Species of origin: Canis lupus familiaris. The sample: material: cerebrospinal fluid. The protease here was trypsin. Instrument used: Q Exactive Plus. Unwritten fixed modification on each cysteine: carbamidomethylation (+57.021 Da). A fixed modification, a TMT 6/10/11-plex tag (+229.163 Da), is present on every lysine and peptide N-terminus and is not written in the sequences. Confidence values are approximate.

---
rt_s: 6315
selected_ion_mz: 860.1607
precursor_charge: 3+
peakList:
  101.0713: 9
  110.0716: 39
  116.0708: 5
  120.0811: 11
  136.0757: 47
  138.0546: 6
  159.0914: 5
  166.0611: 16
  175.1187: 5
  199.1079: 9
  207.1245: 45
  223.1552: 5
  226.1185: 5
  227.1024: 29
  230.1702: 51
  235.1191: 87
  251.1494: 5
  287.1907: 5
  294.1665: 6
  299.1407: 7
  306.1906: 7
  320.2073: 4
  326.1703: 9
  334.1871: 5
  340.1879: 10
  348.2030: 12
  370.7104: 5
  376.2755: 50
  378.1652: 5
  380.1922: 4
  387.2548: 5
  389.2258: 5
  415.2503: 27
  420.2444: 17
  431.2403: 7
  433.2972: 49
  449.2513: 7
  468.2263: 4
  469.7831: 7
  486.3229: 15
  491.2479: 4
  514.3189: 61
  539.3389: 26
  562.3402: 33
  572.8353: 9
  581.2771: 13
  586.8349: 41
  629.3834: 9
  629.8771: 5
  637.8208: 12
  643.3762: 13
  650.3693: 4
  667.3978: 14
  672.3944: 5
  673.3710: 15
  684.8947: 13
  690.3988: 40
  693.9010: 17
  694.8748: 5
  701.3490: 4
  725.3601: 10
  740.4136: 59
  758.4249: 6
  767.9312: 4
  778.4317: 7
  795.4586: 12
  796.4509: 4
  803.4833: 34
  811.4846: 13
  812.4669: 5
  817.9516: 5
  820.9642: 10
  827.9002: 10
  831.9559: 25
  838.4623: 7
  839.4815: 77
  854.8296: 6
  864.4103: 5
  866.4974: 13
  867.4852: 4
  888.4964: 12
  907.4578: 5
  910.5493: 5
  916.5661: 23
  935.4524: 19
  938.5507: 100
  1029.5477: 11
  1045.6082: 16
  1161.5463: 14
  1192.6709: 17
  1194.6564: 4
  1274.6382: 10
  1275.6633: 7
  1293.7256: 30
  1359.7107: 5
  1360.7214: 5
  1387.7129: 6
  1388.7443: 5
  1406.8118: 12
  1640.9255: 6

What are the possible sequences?
GQVPEVVPHITFELLQEGK
Reliability: near certain

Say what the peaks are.
imm. Q (101.0713), imm. H (110.0716), imm. F (120.0811), internal-PE-CO (199.1079), internal-PH-CO (207.1245), internal-HI-CO (223.1552), internal-PE (227.1024), cleaved tag (230.1702), internal-PH (235.1191), internal-HI (251.1494), b1+ (287.1907), internal-VPE (326.1703), internal-VPH (334.1871), internal-PHI (348.2030), y1+ (376.2755), internal-TFE (378.1652), a2+ (387.2548), b2+ (415.2503), y2+ (433.2972), internal-PHIT (449.2513), a3+ (486.3229), internal-ITFE (491.2479), b3+ (514.3189), y3+ (562.3402), b9++ (586.8349), b10++ (643.3762), y4-H2O+ (672.3944), y4-NH3+ (673.3710), b11-H2O++ (684.8947), y4+ (690.3988), b11++ (693.9010), internal-PHITFE (725.3601), b5+ (740.4136), b12-H2O++ (758.4249), y5+ (803.4833), a6+ (811.4846), y12++ (820.9642), b13++ (831.9559), b6+ (839.4815), b14++ (888.4964), y6+ (916.5661), b7+ (938.5507), y7+ (1045.6082), y8+ (1192.6709), y9+ (1293.7256), y10+ (1406.8118), y12+ (1640.9255)